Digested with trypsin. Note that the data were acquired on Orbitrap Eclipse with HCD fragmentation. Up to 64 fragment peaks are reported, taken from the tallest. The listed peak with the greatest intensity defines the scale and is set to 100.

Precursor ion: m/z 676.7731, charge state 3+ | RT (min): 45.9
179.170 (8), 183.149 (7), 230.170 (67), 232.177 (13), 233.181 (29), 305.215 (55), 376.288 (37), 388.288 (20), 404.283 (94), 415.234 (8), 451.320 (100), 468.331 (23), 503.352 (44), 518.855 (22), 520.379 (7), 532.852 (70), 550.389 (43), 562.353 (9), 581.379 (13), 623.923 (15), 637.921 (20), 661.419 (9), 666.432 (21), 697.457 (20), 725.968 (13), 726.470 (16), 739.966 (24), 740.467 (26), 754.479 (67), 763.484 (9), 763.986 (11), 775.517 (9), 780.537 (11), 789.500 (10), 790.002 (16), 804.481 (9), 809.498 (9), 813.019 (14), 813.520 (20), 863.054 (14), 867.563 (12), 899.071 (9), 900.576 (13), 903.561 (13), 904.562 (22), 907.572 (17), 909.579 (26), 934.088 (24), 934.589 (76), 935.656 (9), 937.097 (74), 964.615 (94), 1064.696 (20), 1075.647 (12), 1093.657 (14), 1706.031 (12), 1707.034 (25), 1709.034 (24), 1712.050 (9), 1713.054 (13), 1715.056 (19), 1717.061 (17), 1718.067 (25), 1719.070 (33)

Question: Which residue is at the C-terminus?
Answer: It is lysine (K).

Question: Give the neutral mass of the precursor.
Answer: Using (m/z − 1.00728) × 3, the mass is 2027.297 Da.

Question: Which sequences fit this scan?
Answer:
  (tmtpro)-VVK(tmtpro)EPLGFVK(tmtpro), 99%

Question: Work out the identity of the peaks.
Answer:
mz,ion
451.320,y1
550.389,y2
697.457,y3
754.479,y4
867.563,y5
964.615,y6
1093.657,y7
763.484,y8++
813.019,y9++
404.283,b1
503.352,b2
935.656,b3
468.331,b3++
1064.696,b4
532.852,b4++
581.379,b5++
637.921,b6++
666.432,b7++
739.966,b8++
789.500,b9++
1075.647,y7-H2O
376.288,a1
415.234,PLGF internal
562.353,K(tmtpro)E internal
661.419,VK(tmtpro)E internal
305.215,cleaved tag
740.467,b8++ isotope
763.986,y8++ isotope
790.002,b9++ isotope
813.520,y9++ isotope

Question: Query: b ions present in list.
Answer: b1, b2, b3, b4, b5, b6, b7, b8 and b9.